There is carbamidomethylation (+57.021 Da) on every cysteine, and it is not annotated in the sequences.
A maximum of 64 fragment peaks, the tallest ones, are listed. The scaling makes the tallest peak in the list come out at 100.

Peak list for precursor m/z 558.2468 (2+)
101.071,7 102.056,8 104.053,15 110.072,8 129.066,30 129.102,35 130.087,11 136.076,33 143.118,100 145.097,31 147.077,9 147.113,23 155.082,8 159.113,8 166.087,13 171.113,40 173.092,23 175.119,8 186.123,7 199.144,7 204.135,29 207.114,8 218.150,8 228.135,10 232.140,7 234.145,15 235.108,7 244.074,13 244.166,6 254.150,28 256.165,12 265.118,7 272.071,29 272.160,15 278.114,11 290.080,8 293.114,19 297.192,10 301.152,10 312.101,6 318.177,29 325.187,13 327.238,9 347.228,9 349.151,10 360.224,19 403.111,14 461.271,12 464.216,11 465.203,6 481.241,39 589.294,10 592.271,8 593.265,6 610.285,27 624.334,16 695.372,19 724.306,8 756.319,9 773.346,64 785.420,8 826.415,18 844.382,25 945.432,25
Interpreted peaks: y1 +K = 147.113, y2 +S = 234.145, y3 +L = 347.228, y4 +N = 461.271, y5 +Y = 624.334, y6 +A = 695.372, y7 +M = 826.415, b2 +EC = 290.080, y1-H2O = 129.102, y1-NH3 = 130.087, b2-H2O = 272.071, b3-H2O = 403.111, a1 = 102.056, int(AYN) = 349.151, imm(M) = 104.053, imm(Y) = 136.076
Best hit: ECMAYNLSK 0.99
Calculated monoisotopic mass: 1114.4787 Da | Error: +0.3 ppm | Share of listed intensity explained: 25% | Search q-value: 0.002 | Observed mass: 1114.479 Da | Order not shown by the fragments: E1-C2

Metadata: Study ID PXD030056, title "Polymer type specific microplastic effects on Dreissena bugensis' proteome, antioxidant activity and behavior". Organism: Dreissena rostriformis bugensis. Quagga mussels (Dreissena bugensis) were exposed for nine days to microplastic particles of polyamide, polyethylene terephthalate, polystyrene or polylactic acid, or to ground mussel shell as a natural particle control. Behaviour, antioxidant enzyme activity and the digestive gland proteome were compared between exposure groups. Sample conditions: material: digestive gland. Protease used: trypsin. Spectra were acquired on Q Exactive HF-X.